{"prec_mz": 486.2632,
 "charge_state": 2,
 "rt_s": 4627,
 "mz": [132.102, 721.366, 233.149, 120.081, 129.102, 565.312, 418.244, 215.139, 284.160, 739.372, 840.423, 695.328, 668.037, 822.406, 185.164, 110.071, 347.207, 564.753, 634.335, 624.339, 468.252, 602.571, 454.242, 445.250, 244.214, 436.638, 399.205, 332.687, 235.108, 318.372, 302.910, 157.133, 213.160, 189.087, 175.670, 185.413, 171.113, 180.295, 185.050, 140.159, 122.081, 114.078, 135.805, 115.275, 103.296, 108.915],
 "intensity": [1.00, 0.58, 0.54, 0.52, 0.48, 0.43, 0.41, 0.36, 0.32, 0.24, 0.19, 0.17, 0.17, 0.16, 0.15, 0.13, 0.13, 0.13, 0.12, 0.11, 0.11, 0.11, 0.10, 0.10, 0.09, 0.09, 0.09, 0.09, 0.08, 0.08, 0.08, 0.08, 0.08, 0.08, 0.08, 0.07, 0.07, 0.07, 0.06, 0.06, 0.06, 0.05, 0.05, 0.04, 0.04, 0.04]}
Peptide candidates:
1) KAFAFSSTL: 99%
Mods: none | Molecular formula: C46H70N10O13 | Calculated mass: 970.5124 Da | Mass error: -0.6 ppm | Cleavages seen: 5 of 8 | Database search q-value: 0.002 | From protein: Zinc finger protein 679 (ZNF679, Q8IYX0) | Location: 359-367 | Species: Homo sapiens
Peaks accounted for: 120.08 Imm-F, 132.10 y1, 189.09 int. ST, 215.14 y2-H2O, 233.15 y2, 235.11 int. FS, 347.21 b3, 418.24 b4, 565.31 b5, 634.34 b6-H2O, 721.37 b7-H2O, 739.37 b7, 822.41 b8-H2O, 840.42 b8

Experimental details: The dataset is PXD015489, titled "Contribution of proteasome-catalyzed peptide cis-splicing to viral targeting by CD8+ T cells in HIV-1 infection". Species: Homo sapiens. Sample preparation did not include digestion with a protease. Acquired on Orbitrap Fusion Lumos.